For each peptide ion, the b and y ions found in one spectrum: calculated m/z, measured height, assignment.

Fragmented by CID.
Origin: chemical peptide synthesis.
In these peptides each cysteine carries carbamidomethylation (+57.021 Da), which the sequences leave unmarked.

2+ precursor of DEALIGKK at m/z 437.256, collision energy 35
* 147.113 8 (y1)
* 245.077 62 (b2)
* 275.208 4 (y2)
* 315.221 13 (y6++)
* 316.114 60 (b3)
* 332.229 40 (y3)
* 364.203 1 (b7++)
* 379.742 51 (y7++)
* 429.198 33 (b4)
* 445.313 43 (y4)
* 542.282 12 (b5)
* 558.397 43 (y5)
* 599.304 29 (b6)
* 629.434 100 (y6)
* 727.398 2 (b7)

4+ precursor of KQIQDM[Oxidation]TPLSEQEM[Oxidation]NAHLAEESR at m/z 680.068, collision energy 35
* 262.151 4 (y2)
* 370.245 5 (b3)
* 380.687 4 (b6++)
* 391.194 2 (y3)
* 421.212 4 (y7++)
* 431.210 10 (b7++)
* 434.863 1 (y11+++)
* 456.730 7 (y8++)
* 477.549 9 (y12+++)
* 479.737 5 (b8++)
* 498.303 5 (b4)
* 513.752 9 (y9++)
* 520.236 5 (y4)
* 536.279 6 (b9++)
* 549.574 17 (y14+++)
* 579.795 11 (b10++)
* 587.269 20 (y10++)
* 591.273 2 (y5)
* 613.330 16 (b5)
* 619.620 100 (y16+++)
* 644.316 13 (b11++)
* 651.791 38 (y11++)
* 653.302 15 (y17+++)
* 702.314 4 (y18+++)
* 704.357 2 (y6)
* 708.345 6 (b12++)
* 715.820 37 (y12++)
* 733.345 15 (b19+++)
* 740.656 6 (y19+++)
* 760.366 6 (b6)
* 772.867 5 (b13++)
* 776.360 2 (b20+++)
* 780.341 28 (y13++)
* 783.342 6 (y20+++)
* 819.374 2 (b21+++)
* 821.037 7 (y21+++)
* 823.857 76 (y14++)
* 841.416 5 (y7)
* 846.384 13 (b14++)
* 848.384 4 (b22+++)
* 861.413 27 (b7)
* 863.723 9 (y22+++)
* 880.399 23 (y15++)
* 903.406 2 (b15++)
* 912.453 4 (y8)
* 928.926 67 (y16++)
* 938.924 4 (b16++)
* 958.466 4 (b8)
* 1071.550 4 (b9)

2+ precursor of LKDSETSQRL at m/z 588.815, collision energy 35
* 242.186 12 (b2)
* 288.203 2 (y2)
* 357.213 14 (b3)
* 416.262 4 (y3)
* 444.245 2 (b4)
* 445.217 4 (b8++)
* 503.294 14 (y4)
* 523.267 35 (b9++)
* 532.273 69 (y9++)
* 573.288 10 (b5)
* 604.341 28 (y5)
* 674.336 6 (b6)
* 733.384 11 (y6)
* 761.368 2 (b7)
* 820.416 34 (y7)
* 889.426 3 (b8)
* 935.443 100 (y8)

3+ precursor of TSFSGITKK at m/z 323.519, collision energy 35
* 147.113 2 (y1)
* 189.087 20 (b2)
* 245.173 2 (y4++)
* 273.684 1 (y5++)
* 317.200 100 (y6++)
* 376.255 5 (y3)
* 390.734 88 (y7++)
* 411.721 2 (b8++)
* 434.250 53 (y8++)
* 480.209 2 (b5)
* 546.361 2 (y5)

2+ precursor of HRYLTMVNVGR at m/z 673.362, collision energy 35
* 232.140 3 (y2)
* 294.167 19 (b2)
* 331.209 6 (y3)
* 336.185 1 (b5++)
* 338.184 3 (y6++)
* 401.705 2 (b6++)
* 445.252 5 (y4)
* 451.239 9 (b7++)
* 457.231 3 (b3)
* 508.261 41 (b8++)
* 526.781 4 (y9++)
* 544.320 12 (y5)
* 557.795 9 (b9++)
* 570.315 6 (b4)
* 586.306 9 (b10++)
* 604.832 15 (y10++)
* 776.408 21 (y7)
* 802.403 8 (b6)
* 889.492 32 (y8)
* 901.471 17 (b7)
* 1015.514 15 (b8)
* 1052.556 100 (y9)
* 1114.583 5 (b9)
* 1171.604 22 (b10)